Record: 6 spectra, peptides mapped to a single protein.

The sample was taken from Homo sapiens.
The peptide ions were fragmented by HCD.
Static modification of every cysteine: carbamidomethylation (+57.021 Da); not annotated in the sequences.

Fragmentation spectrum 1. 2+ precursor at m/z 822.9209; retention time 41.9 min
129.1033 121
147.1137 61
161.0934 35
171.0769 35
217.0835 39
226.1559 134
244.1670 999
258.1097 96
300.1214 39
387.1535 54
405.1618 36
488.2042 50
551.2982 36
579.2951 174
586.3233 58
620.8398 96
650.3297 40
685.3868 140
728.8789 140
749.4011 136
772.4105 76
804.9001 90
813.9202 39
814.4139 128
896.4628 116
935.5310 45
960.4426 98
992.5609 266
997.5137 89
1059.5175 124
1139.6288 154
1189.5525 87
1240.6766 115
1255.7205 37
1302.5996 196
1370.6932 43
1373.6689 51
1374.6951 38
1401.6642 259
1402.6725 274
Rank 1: TSSETFGLHVENVPK, probability 99%
Assignments: 129.1033 = y1-18, 147.1137 = y1, 161.0934 = a2, 171.0769 = b2-18, 217.0835 = internal SE, 226.1559 = y2-18, 244.1670 = y2, 258.1097 = b3-18, 387.1535 = b4-18, 405.1618 = b4, 488.2042 = b5-18, 586.3233 = y5, 620.8398 = y11^2+, 685.3868 = y6, 728.8789 = y13^2+, 813.9202 = parent-18^2+, 814.4139 = parent-17^2+, 935.5310 = y8, 960.4426 = b9, 992.5609 = y9, 1059.5175 = b10, 1139.6288 = y10, 1240.6766 = y11, 1302.5996 = b12, 1373.6689 = a13, 1401.6642 = b13, 1402.6725 = b13 isotope

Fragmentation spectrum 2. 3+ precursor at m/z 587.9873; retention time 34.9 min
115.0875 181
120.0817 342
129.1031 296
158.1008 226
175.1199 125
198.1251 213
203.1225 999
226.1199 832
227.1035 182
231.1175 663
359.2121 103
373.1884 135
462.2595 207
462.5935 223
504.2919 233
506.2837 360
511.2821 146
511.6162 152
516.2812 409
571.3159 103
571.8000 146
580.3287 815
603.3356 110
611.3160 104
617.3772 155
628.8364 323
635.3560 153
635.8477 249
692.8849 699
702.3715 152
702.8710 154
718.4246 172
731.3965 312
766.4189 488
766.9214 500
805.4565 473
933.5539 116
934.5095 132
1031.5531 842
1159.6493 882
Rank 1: KMVFPQPESTLSNKR, probability 99%
Assignments: 120.0817 = F immonium, 175.1199 = y1, 359.2121 = b3, 373.1884 = internal FPQ, 504.2919 = y4, 506.2837 = b4, 516.2812 = y9^2+, 571.8000 = y10-17^2+, 603.3356 = b5, 617.3772 = y5, 628.8364 = y11^2+, 702.3715 = y12^2+, 702.8710 = y12^2+ isotope, 718.4246 = y6, 731.3965 = b6, 805.4565 = y7, 1031.5531 = y9

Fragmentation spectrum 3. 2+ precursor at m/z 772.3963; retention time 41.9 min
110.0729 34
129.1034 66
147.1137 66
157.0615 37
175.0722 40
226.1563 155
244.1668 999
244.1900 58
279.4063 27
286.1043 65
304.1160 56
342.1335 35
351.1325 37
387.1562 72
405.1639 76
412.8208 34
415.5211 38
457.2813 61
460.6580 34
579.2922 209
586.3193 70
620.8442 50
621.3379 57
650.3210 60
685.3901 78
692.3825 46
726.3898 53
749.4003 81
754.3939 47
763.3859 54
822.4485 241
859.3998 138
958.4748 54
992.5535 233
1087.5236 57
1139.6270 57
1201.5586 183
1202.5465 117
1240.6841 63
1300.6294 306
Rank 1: SSETFGLHVENVPK, probability 99%
Assignments: 110.0729 = H immonium, 129.1034 = y1-18, 147.1137 = y1, 157.0615 = b2-18, 175.0722 = b2, 226.1563 = y2-18, 244.1668 = y2, 286.1043 = b3-18, 304.1160 = b3, 387.1562 = b4-18, 405.1639 = b4, 457.2813 = y4, 586.3193 = y5, 620.8442 = y11^2+, 685.3901 = y6, 763.3859 = parent-18^2+, 822.4485 = y7, 859.3998 = b8, 958.4748 = b9, 992.5535 = y9, 1087.5236 = b10, 1139.6270 = y10, 1201.5586 = b11, 1240.6841 = y11, 1300.6294 = b12

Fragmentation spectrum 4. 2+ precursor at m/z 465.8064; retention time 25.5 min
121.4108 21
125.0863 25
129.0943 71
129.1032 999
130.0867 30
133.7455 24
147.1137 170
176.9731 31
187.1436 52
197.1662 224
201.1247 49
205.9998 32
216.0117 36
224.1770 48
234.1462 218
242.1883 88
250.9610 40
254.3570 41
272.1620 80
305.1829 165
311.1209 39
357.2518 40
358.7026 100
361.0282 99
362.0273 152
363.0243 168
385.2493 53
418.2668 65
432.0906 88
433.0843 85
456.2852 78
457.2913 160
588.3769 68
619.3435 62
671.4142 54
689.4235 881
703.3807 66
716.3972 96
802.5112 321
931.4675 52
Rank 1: KITGLLASK, probability 99%
Assignments: 129.1032 = y1-18, 130.0867 = y1-17, 147.1137 = y1, 201.1247 = y4-17^2+, 224.1770 = b2-18, 234.1462 = y2, 242.1883 = b2, 272.1620 = internal ITG, 305.1829 = y3, 385.2493 = internal ITGL, 418.2668 = y4, 457.2913 = parent-17^2+, 588.3769 = y6, 671.4142 = y7-18, 689.4235 = y7, 802.5112 = y8

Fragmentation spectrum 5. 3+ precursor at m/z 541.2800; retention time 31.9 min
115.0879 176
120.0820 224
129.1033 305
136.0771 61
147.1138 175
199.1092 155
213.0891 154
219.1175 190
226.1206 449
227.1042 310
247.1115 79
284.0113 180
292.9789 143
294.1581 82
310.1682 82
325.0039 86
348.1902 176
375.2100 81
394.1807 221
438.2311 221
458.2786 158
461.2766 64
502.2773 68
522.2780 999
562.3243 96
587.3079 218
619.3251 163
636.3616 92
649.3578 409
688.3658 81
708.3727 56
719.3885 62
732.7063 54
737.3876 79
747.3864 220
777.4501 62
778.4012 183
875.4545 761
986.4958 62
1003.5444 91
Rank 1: KM[Oxidation]VFPQPESTLSNK, probability 90%
Assignments: 120.0820 = F immonium, 129.1033 = y1-18, 147.1138 = y1, 199.1092 = internal PE-28, 219.1175 = internal M[Oxidation]V-28, 226.1206 = internal PQ, 227.1042 = internal PE, 247.1115 = internal M[Oxidation]V, 310.1682 = b5^2+, 348.1902 = y3, 375.2100 = b3, 394.1807 = internal M[Oxidation]VF, 438.2311 = y8^2+, 458.2786 = b4-64, 461.2766 = y4, 522.2780 = b4, 562.3243 = y5, 619.3251 = b5, 649.3578 = y6, 747.3864 = b6, 778.4012 = y7, 875.4545 = y8, 986.4958 = y9-17

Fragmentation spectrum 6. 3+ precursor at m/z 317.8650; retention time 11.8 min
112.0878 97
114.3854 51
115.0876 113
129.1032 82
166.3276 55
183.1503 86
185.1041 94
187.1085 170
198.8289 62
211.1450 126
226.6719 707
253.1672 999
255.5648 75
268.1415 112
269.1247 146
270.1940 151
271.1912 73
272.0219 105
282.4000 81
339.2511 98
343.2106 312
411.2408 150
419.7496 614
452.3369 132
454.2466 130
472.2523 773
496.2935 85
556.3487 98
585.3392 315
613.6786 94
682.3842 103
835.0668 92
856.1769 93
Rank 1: LRPLERPA, probability 99%
Assignments: 112.0878 = R-17 immonium, 183.1503 = internal PL-28, 187.1085 = y2, 211.1450 = internal PL, 253.1672 = b2-17, 270.1940 = b2, 339.2511 = a3, 343.2106 = y3, 411.2408 = y7-17^2+, 419.7496 = y7^2+, 454.2466 = y4-18, 472.2523 = y4, 496.2935 = internal RPLE, 585.3392 = y5, 682.3842 = y6

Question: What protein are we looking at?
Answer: PHD finger protein 20-like protein 1 (PHF20L1, A8MW92).

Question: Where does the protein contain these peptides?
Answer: LRPLERPA (65-72), TSSETFGLHVENVPK (235-249), SSETFGLHVENVPK (236-249), KMVFPQPESTLSNK (249-262), KMVFPQPESTLSNKR (249-263), KITGLLASK (280-288).

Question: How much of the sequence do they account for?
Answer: Out of 1017 residues, 46; that is 5%.